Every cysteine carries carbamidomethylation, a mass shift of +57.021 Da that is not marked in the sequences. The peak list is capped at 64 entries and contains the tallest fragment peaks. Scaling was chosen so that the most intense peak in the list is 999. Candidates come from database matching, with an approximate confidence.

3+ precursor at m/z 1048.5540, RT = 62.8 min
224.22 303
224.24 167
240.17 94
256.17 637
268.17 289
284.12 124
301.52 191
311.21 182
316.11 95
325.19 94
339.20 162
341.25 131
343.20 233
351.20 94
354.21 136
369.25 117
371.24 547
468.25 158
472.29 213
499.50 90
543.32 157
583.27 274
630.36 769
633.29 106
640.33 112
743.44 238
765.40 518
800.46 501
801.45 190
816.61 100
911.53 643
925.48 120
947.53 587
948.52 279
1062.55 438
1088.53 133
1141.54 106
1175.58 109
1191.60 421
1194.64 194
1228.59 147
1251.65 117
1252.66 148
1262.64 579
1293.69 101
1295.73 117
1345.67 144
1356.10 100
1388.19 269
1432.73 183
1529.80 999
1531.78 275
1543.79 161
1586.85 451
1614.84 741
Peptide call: AALISGELRPGEVYSAPGLAEDFGISATPVR
Chance of being right: 0.99
Error: +3.3 ppm
Explained intensity: 75%
Bonds covered: 19 of 30
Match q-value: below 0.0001
Protein's organism: Streptomyces peucetius
Order not shown by the fragments: A1-L3, S5-E7, L8-R9, P10-E12, Y14-S15, G18-L19, P29-R31
Explained peaks: 256.17 b3 | 268.17 internal PGL | 284.12 internal PGE | 316.11 internal AED | 339.20 internal APGL | 341.25 a4 | 354.21 y3-17 | 369.25 b4 | 371.24 y3 | 468.25 internal PGLAE | 472.29 y4 | 543.32 y5 | 583.27 internal PGLAED | 630.36 y6 | 743.44 y7 | 765.40 y15^2 | 800.46 y8 | 911.53 b9 | 947.53 y9 | 1062.55 y10 | 1191.60 y11 | 1194.64 b12 | 1251.65 y24^2 | 1262.64 y12 | 1293.69 b13 | 1388.19 y27^2 | 1432.73 y14 | 1529.80 y15 | 1543.79 b15 | 1586.85 a16 | 1614.84 b16

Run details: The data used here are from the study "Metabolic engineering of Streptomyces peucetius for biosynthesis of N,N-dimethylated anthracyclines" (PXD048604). Origin (species): Streptomyces peucetius subsp. caesius. Enzyme used for proteolysis: trypsin. Mass spectrometer: Q Exactive HF. Fragmentation method: HCD.